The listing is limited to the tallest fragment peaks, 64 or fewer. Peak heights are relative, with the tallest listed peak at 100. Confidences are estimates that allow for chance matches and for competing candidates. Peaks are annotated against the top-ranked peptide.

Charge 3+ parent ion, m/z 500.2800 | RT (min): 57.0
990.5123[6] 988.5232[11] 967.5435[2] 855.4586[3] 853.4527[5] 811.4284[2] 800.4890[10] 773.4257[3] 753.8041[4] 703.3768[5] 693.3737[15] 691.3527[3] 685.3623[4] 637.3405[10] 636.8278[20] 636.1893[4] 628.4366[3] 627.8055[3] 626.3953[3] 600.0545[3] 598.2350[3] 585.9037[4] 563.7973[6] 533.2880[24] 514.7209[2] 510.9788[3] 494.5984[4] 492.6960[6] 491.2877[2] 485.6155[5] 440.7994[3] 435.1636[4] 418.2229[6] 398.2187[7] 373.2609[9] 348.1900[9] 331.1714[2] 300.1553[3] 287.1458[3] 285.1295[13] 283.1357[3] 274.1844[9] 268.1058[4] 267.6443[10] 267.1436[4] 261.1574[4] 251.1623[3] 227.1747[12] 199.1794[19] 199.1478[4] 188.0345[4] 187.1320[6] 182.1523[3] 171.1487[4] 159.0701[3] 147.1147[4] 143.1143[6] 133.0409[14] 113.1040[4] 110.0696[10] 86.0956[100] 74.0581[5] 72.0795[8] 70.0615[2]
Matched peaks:
274.18: y2
373.26: y3
187.13: y3++
533.29: y4
267.14: y4++
988.52: y9
636.83: y11++
693.37: y12++
227.17: b2
853.45: b8
563.80: b10++
418.22: b8-H2O++
199.18: a2
494.60: precursor-NH3+++
261.16: int(IF)
398.22: int(IFH)
72.08: imm V
86.10: imm L/I
110.07: imm H
Proposed sequence: IIFHPSTGLC(cam)VVR
Match probability: 99%
PTMs: carbamidomethylation on C10; Molecular formula: C68H111N19O17S; Precursor error: +3.7 ppm; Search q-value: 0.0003; Order not shown by the fragments: F3-H4, P5-G8, V12-R13

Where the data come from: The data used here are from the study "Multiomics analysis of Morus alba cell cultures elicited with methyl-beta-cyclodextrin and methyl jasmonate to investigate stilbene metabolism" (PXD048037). Source species: Morus alba. Recorded for this sample: material: suspension culture cells; extract: total protein, phenol extraction, tryptic digest; treatment: control (unelicited); time: 72 h. The protease here was trypsin. Precursors were fragmented using CID; instrument: 6550 iFunnel Q-TOF LC/MS.